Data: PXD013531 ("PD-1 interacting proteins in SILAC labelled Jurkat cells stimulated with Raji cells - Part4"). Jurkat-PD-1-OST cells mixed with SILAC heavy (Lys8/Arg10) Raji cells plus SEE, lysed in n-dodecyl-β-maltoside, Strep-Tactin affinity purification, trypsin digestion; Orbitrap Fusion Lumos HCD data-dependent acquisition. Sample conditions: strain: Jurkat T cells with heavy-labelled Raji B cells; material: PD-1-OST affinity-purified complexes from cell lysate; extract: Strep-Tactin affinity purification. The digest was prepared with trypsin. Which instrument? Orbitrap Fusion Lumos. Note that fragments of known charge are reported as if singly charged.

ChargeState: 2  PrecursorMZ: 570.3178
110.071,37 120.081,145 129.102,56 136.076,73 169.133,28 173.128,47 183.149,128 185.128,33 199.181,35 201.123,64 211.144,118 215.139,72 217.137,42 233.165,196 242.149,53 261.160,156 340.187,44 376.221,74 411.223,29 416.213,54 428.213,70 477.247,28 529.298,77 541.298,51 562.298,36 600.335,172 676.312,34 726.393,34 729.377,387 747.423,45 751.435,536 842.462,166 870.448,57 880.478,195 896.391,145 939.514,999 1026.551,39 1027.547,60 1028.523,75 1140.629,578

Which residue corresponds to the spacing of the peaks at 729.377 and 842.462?
For a gap of 113.085, the match is leucine or isoleucine (L/I), with residue mass 113.084.

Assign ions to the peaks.
185.13 y1, 242.15 y2, 416.21 y4, 529.30 y5, 600.34 y6, 729.38 y7, 842.46 y8, 939.51 y9, 1026.55 y10, 201.12 b2, 880.48 b9-H2O, 173.13 a2, 183.15 internal PL-CO, 211.14 internal PL, 340.19 internal PLE, 411.22 internal PLEA

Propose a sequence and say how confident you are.
LSPLEALSSGR[Label:13C(6)15N(4)] (confident, 99%)

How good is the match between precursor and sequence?
By calculation the m/z is 570.3184, which means an error of -1.0 ppm.